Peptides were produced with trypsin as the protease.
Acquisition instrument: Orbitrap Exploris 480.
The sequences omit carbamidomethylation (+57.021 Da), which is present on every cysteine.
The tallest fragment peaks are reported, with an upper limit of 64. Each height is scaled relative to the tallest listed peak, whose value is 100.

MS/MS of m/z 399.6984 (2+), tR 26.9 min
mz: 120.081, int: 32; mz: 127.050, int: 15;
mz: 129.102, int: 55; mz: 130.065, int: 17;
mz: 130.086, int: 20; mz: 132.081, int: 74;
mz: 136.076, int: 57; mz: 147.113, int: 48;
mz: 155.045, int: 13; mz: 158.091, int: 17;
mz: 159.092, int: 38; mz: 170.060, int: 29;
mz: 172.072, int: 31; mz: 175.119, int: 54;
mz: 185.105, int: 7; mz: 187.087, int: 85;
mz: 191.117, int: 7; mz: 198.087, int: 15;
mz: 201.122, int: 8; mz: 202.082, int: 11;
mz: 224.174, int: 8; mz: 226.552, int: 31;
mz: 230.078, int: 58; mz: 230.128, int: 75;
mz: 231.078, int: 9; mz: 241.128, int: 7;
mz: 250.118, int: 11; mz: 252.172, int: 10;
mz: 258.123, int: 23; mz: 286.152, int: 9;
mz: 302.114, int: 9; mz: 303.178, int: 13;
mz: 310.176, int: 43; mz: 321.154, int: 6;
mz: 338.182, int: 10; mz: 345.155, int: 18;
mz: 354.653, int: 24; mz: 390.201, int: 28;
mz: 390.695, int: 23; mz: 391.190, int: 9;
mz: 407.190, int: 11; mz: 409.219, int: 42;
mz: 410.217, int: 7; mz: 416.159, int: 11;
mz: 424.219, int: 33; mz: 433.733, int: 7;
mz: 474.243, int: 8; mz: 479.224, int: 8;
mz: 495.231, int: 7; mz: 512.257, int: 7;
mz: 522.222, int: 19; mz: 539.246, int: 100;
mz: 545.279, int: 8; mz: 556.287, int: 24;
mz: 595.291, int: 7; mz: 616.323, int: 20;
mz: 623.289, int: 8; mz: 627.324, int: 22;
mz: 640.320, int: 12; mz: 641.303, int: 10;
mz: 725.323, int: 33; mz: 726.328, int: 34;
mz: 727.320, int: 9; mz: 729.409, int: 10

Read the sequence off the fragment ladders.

The precursor at m/z 399.6984, charge 2+, has a neutral mass of 797.382 Da.

Beginning at water plus a proton (19.018), read the y ions from the C-terminus:
y1 175.119: +156.101 = R
y2 338.182: +163.063 = Y
y3 409.219: +71.037 = A
y4 556.287: +147.068 = F
y5 627.324: +71.037 = A
Delta (MH+ - last y): 171.07 = perhaps G + N (order unknown)

These steps get as far as [171.07 Da]AFAYR, leaving the gaps open.

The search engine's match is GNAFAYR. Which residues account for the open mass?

- GN: calculated 171.064, observed 171.07
The whole peptide comes to 797.382 Da, against 797.382 measured.

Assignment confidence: firm
Peaks accounted for: 175.119 -> y1; 338.182 -> y2; 409.219 -> y3; 556.287 -> y4; 627.324 -> y5; 172.072 -> b2; 158.091 -> y1-NH3; 321.154 -> y2-NH3; 155.045 -> b2-NH3; 390.695 -> p-H2O(2+); 120.081 -> imm(F); 136.076 -> imm(Y)